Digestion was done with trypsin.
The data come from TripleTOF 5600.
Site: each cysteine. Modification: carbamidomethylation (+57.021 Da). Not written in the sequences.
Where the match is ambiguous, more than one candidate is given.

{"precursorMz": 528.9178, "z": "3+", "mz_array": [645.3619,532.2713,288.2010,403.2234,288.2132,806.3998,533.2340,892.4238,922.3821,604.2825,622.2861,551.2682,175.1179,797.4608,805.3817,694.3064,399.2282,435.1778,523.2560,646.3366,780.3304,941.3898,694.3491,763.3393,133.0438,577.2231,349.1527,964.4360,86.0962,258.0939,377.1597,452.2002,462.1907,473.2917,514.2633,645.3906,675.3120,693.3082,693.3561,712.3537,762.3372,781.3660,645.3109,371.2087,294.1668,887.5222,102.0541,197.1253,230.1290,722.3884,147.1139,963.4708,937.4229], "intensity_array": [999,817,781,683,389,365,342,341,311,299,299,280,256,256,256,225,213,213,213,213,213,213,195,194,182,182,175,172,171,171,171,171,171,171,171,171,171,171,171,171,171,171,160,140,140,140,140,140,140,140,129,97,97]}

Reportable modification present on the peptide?
No, none.

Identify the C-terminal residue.
Arginine, symbol R.

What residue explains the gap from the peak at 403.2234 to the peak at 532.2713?
A residue mass of 129.0426, that of glutamate (E), matches the observed gap of 129.0479.

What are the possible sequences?
EQHGVAASCLEDLR, probability 0.99

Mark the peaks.
* 175.1179 = y(1)
* 288.2010 = y(2)
* 403.2234 = y(3)
* 532.2713 = y(4)
* 645.3619 = y(5)
* 805.3817 = y(6)
* 892.4238 = y(7)
* 963.4708 = y(8)
* 551.2682 = b(5)
* 622.2861 = b(6)
* 514.2633 = y(4)-H2O
* 377.1597 = b(3)-H2O
* 604.2825 = b(6)-H2O
* 675.3120 = b(7)-H2O
* 763.3393 = b(8)-NH3
* 922.3821 = b(9)-H2O
* 462.1907 = b(9)-NH3^2
* 102.0541 = a(1)
* 86.0962 = imm. L/I
* 133.0438 = imm. C(cam)

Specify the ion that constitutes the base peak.
The m/z 645.3619 peak is y(5), meaning the last 5 residues (LEDLR), charge 1+.